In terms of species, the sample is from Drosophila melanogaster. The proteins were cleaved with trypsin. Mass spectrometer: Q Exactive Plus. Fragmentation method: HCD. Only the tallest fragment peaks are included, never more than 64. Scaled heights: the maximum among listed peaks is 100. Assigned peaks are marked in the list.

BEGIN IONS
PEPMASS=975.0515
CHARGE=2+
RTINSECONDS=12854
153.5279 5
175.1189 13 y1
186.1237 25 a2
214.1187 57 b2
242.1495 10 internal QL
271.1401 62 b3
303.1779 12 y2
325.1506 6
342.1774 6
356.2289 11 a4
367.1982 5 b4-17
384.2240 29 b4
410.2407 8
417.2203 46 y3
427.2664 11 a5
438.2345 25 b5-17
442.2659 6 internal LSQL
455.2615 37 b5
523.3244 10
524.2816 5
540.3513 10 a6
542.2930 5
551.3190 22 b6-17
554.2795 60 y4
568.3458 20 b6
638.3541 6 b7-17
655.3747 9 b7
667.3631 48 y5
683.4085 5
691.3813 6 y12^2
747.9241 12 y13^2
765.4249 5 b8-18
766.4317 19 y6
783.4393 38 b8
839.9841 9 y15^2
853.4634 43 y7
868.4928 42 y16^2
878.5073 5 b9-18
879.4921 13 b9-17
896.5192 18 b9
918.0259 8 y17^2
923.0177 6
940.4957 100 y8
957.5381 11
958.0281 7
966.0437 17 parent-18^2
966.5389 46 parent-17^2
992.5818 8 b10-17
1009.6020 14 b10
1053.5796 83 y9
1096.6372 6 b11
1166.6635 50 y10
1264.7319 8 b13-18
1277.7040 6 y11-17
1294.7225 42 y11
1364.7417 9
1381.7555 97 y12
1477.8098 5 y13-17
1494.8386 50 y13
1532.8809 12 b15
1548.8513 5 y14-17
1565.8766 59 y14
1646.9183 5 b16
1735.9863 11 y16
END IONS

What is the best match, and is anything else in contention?
NVGIALSQLLSSVLHNQR (prob. 99%)

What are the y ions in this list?
y1, y2, y3, y4, y5, y6, y7, y8, y9, y10, y11, y12, y13, y14, y15, y16 and y17.